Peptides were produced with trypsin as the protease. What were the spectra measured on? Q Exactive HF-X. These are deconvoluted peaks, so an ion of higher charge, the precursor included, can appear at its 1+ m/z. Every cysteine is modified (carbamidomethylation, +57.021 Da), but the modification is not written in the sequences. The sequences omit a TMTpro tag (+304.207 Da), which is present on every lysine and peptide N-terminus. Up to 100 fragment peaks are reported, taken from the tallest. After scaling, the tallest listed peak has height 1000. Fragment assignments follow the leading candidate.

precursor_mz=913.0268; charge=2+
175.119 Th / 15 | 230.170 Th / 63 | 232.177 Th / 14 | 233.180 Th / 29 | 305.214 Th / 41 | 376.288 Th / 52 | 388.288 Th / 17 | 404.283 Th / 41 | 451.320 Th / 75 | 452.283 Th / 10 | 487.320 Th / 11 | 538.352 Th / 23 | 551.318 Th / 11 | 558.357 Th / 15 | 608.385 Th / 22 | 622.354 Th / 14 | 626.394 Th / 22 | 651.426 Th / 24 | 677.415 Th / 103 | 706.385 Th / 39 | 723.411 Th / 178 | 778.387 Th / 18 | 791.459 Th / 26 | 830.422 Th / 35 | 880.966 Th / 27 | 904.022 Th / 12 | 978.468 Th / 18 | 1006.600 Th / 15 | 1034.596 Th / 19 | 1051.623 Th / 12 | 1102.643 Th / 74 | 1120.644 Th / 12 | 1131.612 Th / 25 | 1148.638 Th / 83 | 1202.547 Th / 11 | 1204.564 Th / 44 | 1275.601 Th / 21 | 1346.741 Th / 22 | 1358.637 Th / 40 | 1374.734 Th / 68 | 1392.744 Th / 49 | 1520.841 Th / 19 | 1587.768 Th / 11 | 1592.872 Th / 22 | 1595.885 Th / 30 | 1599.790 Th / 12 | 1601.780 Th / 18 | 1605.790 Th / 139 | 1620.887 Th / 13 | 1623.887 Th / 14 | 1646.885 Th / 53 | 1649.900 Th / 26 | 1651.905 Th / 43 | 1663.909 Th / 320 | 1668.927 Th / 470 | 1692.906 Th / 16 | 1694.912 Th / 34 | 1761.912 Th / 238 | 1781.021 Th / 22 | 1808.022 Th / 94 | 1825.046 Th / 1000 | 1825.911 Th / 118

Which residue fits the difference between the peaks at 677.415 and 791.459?
The gap equals 114.044 and corresponds to asparagine (N), which has a residue mass of 114.043.

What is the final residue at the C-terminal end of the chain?
Lysine (K)

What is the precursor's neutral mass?
A neutral mass of 1824.039 Da follows from (m/z − 1.00728) × 2.

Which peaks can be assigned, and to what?
451.320 y_1 +K, 677.415 y_3 +PE, 791.459 y_4 +N, 1102.643 y_7 +PTL, 452.283 b_1 +F, 608.385 b_2 +R, 723.411 b_3 +D, 1034.596 b_6 +PTL, 1148.638 b_7 +N, 1374.734 b_9 +PE, 706.385 b_3-17, 1131.612 b_7-17, 1006.600 a_6, 1120.644 a_7, 1346.741 a_9, 904.022 parent-18(2+), 1825.046 parent, 305.214 cleaved tag

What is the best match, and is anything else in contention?
FRDPTLNPEK
Confidence in the match: 99%

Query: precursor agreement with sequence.
From the calculated m/z, 913.0268, an error of 0.0 ppm follows.

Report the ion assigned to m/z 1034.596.
m/z 1034.596 is labelled b_6, which refers to the first 6 residues (FRDPTL), charge 1+.